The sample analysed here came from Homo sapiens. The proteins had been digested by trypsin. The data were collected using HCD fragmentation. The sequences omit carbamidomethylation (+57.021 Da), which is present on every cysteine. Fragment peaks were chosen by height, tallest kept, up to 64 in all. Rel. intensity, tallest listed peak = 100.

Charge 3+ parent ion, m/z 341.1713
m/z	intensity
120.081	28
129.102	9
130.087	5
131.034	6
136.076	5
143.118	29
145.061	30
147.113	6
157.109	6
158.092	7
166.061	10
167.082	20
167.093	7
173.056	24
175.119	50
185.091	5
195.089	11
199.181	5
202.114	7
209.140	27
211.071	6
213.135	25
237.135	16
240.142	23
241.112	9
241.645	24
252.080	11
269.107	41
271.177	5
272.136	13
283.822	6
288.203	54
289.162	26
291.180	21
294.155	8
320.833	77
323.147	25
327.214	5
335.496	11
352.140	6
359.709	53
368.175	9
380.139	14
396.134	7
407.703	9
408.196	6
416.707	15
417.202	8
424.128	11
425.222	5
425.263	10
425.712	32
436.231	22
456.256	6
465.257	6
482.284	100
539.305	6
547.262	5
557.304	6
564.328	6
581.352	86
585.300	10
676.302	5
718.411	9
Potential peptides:
1. [Carbamyl]-EMHVGHLR [very high, 99%]
PTMs: carbamylation on the N-terminus
Monoisotopic mass: 1020.4923 Da
Error: -0.3 ppm
Intensity explained: 59%
Organism: Homo sapiens
Observed mass: 1020.492 Da
Residues whose order the peaks leave open: none
Annotated peaks:
m/z 175.119: y1
m/z 288.203: y2
m/z 425.263: y3
m/z 213.135: y3²⁺
m/z 482.284: y4
m/z 241.645: y4²⁺
m/z 581.352: y5
m/z 291.180: y5²⁺
m/z 718.411: y6
m/z 359.709: y6²⁺
m/z 240.142: y6³⁺
m/z 283.822: y7³⁺
m/z 173.056: b1
m/z 157.109: y1-H2O
m/z 158.092: y1-NH3
m/z 271.177: y2-NH3
m/z 465.257: y4-NH3
m/z 564.328: y5-NH3
m/z 145.061: a1
m/z 335.496: precursor-NH3³⁺
m/z 167.093: int GH-CO
m/z 195.089: int GH
m/z 209.140: int HV-CO
m/z 237.135: int HV
m/z 241.112: int MH-CO
m/z 269.107: int MH
m/z 294.155: int HVG
m/z 368.175: int MHV